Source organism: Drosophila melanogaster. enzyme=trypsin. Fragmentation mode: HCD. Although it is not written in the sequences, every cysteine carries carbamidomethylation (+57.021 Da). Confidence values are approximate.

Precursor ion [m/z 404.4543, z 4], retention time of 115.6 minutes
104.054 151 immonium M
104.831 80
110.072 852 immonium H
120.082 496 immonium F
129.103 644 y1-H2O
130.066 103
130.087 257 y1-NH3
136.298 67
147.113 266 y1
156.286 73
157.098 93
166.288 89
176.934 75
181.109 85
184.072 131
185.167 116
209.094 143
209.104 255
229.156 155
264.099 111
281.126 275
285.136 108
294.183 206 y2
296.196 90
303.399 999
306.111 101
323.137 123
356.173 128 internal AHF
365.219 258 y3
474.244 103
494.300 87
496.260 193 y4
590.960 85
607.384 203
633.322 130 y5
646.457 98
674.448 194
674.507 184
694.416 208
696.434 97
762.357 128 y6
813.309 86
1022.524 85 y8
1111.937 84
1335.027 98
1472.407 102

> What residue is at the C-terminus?
Lysine [K].

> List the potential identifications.
NNGVAHFLEHMAFK, 0.99

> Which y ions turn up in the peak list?
y1, y2, y3, y4, y5, y6 and y8.